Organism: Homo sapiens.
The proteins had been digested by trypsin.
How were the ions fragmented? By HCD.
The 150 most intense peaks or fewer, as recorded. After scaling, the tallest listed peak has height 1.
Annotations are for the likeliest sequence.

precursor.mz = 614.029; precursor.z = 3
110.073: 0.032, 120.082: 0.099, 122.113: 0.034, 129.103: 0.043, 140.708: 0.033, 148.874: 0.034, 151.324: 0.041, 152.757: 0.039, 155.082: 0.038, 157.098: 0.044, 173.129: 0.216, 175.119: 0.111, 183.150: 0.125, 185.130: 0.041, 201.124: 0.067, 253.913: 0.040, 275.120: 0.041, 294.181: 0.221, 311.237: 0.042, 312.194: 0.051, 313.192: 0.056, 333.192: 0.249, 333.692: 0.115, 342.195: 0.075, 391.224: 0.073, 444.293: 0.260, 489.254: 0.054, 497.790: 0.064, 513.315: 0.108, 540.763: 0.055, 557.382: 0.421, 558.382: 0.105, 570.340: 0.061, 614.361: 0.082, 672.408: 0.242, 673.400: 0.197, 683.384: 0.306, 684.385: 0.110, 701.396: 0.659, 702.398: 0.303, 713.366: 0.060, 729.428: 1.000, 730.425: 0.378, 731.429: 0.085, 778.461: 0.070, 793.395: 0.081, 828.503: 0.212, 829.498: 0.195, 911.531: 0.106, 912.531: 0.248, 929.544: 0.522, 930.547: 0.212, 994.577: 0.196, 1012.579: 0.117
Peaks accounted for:
internal VG-CO 129.103
internal VG 157.098
internal TV-CO 173.129
y(1) 175.119
internal AL 185.130
internal TV 201.124
internal PIT-H2O 294.181
internal PIT 312.194
b(7)-H2O 2+ 342.195
y(4) 444.293
b(10)-H2O 2+ 497.790
b(5) 513.315
y(5) 557.382
y(5) M+1 558.382
y(11) 2+ 570.340
y(6) 672.408
a(7) 673.400
b(7)-H2O 683.384
b(7)-H2O M+1 684.385
b(7) 701.396
b(7) M+1 702.398
y(7) 729.428
y(8) 828.503
b(9) 911.531
y(9) 929.544
y(9) M+1 930.547
b(10)-H2O 994.577
b(10) 1012.579
Putative peptide: RTALATSPITVGDLGIVR (prob. 99%)
Chemical formula: C80H142N24O25
Theoretical neutral mass: 1839.0578 Da
From protein: Probable splicing factor YJU2B (YJU2B, P13994)
Residues: 280-297
Precursor neutral mass: 1839.065 Da